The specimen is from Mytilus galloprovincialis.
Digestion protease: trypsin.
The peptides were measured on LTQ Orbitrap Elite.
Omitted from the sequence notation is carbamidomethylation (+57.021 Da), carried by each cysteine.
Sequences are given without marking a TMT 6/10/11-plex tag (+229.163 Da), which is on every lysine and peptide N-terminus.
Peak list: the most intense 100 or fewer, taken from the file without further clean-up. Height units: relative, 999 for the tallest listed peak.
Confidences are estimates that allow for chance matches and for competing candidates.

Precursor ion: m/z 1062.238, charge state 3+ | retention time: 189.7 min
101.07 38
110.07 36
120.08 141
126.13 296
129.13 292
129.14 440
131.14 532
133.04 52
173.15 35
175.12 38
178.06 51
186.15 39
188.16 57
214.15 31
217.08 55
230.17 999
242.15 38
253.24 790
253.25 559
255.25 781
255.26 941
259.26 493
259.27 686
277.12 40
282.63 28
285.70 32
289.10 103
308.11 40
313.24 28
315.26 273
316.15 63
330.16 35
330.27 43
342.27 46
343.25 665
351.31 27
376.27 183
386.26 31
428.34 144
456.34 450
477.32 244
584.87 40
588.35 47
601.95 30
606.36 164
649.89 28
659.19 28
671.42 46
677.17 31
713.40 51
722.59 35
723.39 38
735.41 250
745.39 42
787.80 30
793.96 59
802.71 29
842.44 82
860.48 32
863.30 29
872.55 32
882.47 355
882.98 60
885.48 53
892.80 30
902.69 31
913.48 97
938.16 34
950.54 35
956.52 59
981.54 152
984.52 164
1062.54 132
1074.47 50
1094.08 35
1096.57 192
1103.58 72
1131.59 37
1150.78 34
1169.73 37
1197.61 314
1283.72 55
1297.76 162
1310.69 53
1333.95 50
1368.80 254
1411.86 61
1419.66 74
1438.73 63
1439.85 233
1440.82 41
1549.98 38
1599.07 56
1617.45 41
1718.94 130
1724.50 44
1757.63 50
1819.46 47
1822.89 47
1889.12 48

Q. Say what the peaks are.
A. 376.27 y1; 477.32 y2; 606.36 y3; 735.41 y4; 882.47 y5; 981.54 y6; 1096.57 y7; 1197.61 y8; 1310.69 y9; 343.25 b1; 456.34 b2; 584.87 b6^2+; 1368.80 b8; 1439.85 b9; 793.96 b10^2+; 588.35 y3-H2O; 1094.08 b15-NH3^2+; 315.26 a1; 428.34 a2; 316.15 internal TDV; 330.16 internal ITD; 713.40 internal PKEE; 745.39 internal KEEE; 842.44 internal PKEEE; 913.48 internal PKEEEA; 101.07 immonium Q; 120.08 immonium F; 133.04 immonium C(cam); 230.17 cleaved tag; 126.13 reporter; 129.13 reporter; 129.14 reporter; 131.14 reporter

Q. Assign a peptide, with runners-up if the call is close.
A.
  LIPKEEEAAFCQITDVFEETK - 99%

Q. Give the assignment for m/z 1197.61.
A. m/z 1197.61 is due to y8, that is, the last 8 residues (TDVFEETK), charge 1+.